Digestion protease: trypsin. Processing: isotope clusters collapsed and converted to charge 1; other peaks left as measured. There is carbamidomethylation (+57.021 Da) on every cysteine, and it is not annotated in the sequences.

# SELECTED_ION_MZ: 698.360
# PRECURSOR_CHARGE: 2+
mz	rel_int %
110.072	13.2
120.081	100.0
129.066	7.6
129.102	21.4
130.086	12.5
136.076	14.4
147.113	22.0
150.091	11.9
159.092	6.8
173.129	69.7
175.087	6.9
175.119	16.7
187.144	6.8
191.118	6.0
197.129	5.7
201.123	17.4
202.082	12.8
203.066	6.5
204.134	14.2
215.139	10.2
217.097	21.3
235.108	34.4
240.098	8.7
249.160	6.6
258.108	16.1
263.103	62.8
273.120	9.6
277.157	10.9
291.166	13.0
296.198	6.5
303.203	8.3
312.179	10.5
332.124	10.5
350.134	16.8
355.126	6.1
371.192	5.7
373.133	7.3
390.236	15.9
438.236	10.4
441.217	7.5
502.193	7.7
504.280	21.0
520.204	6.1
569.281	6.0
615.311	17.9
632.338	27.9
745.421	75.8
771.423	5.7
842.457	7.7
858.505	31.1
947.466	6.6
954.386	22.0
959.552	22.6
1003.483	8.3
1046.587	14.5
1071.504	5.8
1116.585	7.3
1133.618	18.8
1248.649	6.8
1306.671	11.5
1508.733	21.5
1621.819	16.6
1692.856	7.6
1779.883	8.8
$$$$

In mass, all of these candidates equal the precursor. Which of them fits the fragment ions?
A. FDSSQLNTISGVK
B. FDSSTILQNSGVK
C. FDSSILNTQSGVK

Pick B, FDSSTILQNSGVK. How many b and y ions does each candidate match? 9 for A, 13 for B and 9 for C.

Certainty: 0.99
Annotation:
147.113  y1
303.203  y3
390.236  y4
504.280  y5
632.338  y6
745.421  y7
858.505  y8
959.552  y9
1046.587  y10
1133.618  y11
1248.649  y12
263.103  b2
350.134  b3
129.102  y1-H2O
130.086  y1-NH3
615.311  y6-NH3
1116.585  y11-NH3
332.124  b3-H2O
520.204  b5-H2O
235.108  a2
187.144  TI-CO internal
197.129  TI-H2O internal
202.082  NS internal
203.066  DS internal
215.139  TI internal
120.081  F immonium